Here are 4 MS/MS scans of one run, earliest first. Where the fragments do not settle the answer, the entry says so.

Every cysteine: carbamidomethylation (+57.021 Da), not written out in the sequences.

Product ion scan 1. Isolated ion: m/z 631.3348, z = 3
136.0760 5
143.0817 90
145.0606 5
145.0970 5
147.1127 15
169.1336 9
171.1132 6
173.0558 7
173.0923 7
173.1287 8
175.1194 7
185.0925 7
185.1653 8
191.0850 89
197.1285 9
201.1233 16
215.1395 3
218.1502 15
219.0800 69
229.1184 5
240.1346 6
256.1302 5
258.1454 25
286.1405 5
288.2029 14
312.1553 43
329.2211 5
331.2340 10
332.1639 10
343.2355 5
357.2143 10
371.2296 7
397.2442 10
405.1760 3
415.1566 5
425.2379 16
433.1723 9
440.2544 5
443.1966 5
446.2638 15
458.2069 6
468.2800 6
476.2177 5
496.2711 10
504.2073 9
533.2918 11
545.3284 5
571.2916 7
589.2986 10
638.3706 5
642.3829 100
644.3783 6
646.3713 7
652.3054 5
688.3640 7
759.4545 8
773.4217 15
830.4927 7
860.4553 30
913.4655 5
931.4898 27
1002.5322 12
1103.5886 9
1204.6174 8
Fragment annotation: 147.11 = y1 +K; 218.15 = y2 +A; 331.23 = y3 +I; 446.26 = y4 +D; 545.33 = y5 +V; 642.38 = y6 +P; 773.42 = y7 +M; 860.46 = y8 +S; 931.49 = y9 +A; 1002.53 = y10 +A; 1204.62 = y12 +TT; 219.08 = b2 +SM; 332.16 = b3 +I; 476.22 = b5 +SG; 589.30 = b6 +L; 688.36 = b7 +V; 201.12 = y2-NH3; 458.21 = b5-H2O; 571.29 = b6-H2O; 191.09 = a2; 143.08 = internal AA; 145.06 = internal SG; 145.10 = internal TA-CO; 169.13 = internal PV-CO; 171.11 = internal GL; 173.09 = internal TA; 197.13 = internal PV; 229.12 = internal DI; 240.13 = internal ISG-H2O; 258.15 = internal ISG; 312.16 = internal PVD; 357.21 = internal SGLV; 371.23 = internal ISGL; 425.24 = internal PVDI; 443.20 = internal MPVD
Peptide: SMISGLVTTAASMPVDIAK (near certain)
Order not fixed by the main ion series: S1-M2, S4-G5

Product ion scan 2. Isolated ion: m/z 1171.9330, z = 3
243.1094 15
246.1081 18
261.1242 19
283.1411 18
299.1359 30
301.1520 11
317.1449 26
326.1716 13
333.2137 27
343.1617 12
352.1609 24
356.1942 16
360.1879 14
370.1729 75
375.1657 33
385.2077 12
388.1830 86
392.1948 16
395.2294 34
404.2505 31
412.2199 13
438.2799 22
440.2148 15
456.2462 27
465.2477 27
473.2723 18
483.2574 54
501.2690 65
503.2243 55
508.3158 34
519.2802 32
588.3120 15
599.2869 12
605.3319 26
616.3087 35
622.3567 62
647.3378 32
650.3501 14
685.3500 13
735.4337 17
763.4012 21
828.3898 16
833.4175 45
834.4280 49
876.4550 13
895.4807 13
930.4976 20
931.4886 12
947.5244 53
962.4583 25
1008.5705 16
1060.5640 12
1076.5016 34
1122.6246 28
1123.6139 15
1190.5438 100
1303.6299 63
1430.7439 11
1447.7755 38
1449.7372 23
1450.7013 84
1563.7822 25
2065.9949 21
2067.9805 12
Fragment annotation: 333.21 = y3 +VSK; 404.25 = y4 +A; 519.28 = y5 +D; 647.34 = y6 +Q; 833.42 = y7 +W; 962.46 = y8 +E; 1076.50 = y9 +N; 1190.54 = y10 +N; 1303.63 = y11 +I; 1450.70 = y12 +F; 1563.78 = y13 +L; 2065.99 = y17; 246.11 = b3 +SSA; 317.14 = b4 +A; 388.18 = b5 +A; 501.27 = b6 +L; 685.35 = b8 +PS; 895.48 = b10 +PI; 1008.57 = b11 +L; 1122.62 = b12 +N; 1447.78 = b15 +PDI; 1449.74 = y25-NH3 2+; 299.14 = b4-H2O; 370.17 = b5-H2O; 483.26 = b6-H2O; 1430.74 = b15-NH3; 360.19 = a5; 473.27 = a6; 243.11 = internal NQ; 261.12 = internal PY; 301.15 = internal SAAA; 326.17 = internal PDI; 356.19 = internal NQL; 375.17 = internal PYN; 395.23 = internal LPSP; 440.21 = internal LNPD; 503.22 = internal PYNQ; 508.32 = internal PSPIL; 616.31 = internal PYNQL; 622.36 = internal PSPILN; 650.35 = internal PILNPD; 834.43 = y7 M+1
Peptide: SSAAALPSPILNPDIPYNQLFINNEWQDAVSK at M+1 (very likely)
Order not fixed by the main ion series: S1-A3, P7-S8, P9-I10, P13-I15, P16-Q19, V30-K32

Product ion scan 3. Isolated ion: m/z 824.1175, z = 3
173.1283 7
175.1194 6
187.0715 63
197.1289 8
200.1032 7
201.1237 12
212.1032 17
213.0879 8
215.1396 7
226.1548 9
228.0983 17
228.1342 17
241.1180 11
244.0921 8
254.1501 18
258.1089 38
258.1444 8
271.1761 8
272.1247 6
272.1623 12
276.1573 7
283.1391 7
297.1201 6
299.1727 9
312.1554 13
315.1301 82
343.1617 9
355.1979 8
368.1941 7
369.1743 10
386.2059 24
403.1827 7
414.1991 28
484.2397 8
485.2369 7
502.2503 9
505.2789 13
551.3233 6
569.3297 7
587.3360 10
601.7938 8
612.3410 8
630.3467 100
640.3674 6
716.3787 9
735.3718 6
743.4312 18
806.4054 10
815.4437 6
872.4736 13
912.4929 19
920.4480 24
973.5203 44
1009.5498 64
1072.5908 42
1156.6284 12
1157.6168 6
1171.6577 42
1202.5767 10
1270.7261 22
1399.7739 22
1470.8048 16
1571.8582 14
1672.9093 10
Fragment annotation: 276.16 = y2 +EK; 630.35 = y5 +PKE; 743.43 = y6 +I; 872.47 = y7 +E; 973.52 = y8 +T; 1072.59 = y9 +V; 1171.66 = y10 +V; 1270.73 = y11 +V; 1399.77 = y12 +E; 1470.80 = y13 +A; 1571.86 = y14 +T; 1672.91 = y15 +T; 187.07 = b2 +DA; 258.11 = b3 +A; 315.13 = b4 +G; 414.20 = b5 +V; 485.24 = b6 +A; 258.14 = y2-H2O; 612.34 = y5-H2O; 297.12 = b4-H2O; 386.21 = a5; 173.13 = internal SL-CO; 197.13 = internal LT-H2O; 200.10 = internal AAG; 201.12 = internal SL; 215.14 = internal LT; 226.15 = internal PK; 228.13 = internal AGV; 254.15 = internal ASL-H2O; 272.16 = internal ASL; 299.17 = internal AAGV; 355.20 = internal PKE; 403.18 = internal TTAE; 484.24 = internal PKEE
Peptide: DAAGVASLLTTAEVVVTEIPKEEK (near certain)
Order not fixed by the main ion series: D1-A2, S7-L9, P20-E22, E23-K24

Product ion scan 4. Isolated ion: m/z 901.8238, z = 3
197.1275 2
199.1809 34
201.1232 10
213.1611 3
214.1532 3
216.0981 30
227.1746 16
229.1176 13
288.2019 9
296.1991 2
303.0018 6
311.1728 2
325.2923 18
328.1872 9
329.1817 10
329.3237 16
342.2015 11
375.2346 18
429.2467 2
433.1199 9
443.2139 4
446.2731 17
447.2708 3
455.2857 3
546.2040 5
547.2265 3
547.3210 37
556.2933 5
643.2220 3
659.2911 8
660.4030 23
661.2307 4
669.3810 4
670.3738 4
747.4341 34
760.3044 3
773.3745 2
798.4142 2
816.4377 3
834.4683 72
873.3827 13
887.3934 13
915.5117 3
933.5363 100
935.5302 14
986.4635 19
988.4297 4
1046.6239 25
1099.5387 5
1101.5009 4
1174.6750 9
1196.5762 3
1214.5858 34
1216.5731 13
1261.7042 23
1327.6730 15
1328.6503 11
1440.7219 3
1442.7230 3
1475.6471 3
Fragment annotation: 288.20 = y2 +LR; 375.23 = y3 +S; 446.27 = y4 +A; 547.32 = y5 +T; 660.40 = y6 +I; 747.43 = y7 +S; 834.47 = y8 +S; 933.54 = y9 +V; 1046.62 = y10 +I; 1174.68 = y11 +Q; 429.25 = y4-NH3; 915.51 = y9-H2O; 199.18 = internal LI-CO; 201.12 = internal SI; 213.16 = internal IV; 216.10 = internal TN; 227.17 = internal LI; 229.12 = internal LN[Deamidated]; 311.17 = internal TNL-H2O; 329.18 = internal TNL
Peptide: ERPTYTNLN[Deamidated]RLIGQIVSSITASLR (long shot); alternatively ERPTYTNLNRLIGQIVSSITASLR at M+1 (long shot); alternatively ERPTYTN[Deamidated]LNRLIGQIVSSITASLR (long shot)

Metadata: The sample originates from Homo sapiens. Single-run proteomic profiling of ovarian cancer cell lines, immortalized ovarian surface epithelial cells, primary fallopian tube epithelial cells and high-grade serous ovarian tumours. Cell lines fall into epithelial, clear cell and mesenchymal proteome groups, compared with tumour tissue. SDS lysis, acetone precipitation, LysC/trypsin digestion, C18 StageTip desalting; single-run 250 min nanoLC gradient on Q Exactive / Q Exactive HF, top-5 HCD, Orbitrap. Fragmentation was carried out by HCD.